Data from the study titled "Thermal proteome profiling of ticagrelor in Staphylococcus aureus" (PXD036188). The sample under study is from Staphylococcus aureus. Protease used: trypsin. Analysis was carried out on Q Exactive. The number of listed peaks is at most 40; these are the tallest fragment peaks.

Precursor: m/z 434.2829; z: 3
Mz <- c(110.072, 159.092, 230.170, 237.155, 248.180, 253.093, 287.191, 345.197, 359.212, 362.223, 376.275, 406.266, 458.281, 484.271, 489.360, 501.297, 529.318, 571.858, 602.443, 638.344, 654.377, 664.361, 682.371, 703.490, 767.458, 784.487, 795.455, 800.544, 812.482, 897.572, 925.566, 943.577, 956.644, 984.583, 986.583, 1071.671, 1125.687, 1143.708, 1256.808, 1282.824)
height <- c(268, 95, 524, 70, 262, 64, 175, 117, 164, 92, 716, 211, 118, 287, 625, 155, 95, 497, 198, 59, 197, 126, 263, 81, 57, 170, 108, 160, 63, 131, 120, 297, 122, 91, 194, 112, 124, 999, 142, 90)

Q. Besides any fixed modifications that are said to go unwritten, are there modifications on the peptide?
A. Yes. What should be reported: a TMT 6/10/11-plex tag on the N-terminus and a TMT 6/10/11-plex tag on K7.

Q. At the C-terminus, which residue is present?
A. Lysine, K.

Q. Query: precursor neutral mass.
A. 1299.827 Da, i.e. (m/z − 1.00728) × 3.

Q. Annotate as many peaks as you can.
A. 376.275 -> y1, 489.360 -> y2, 602.443 -> y3, 703.490 -> y4, 800.544 -> y5, 956.644 -> y6, 345.197 -> b1, 501.297 -> b2, 812.482 -> b5, 925.566 -> b6, 484.271 -> b2-NH3, 682.371 -> b4-NH3, 795.455 -> b5-NH3, 784.487 -> a5, 897.572 -> a6, 230.170 -> intact tag

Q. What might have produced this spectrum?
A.
1. [TMT6plex]-DRPTLLK[TMT6plex] (firm, 99%)

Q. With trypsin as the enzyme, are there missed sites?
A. Zero missed sites.

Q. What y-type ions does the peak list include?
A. y1, y2, y3, y4, y5 and y6.

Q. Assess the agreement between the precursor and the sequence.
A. The theoretical m/z is 434.2833, which gives an error of -0.9 ppm.

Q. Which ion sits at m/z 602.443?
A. The ion y3 accounts for m/z 602.443: the last 3 residues (LLK), charge 1+.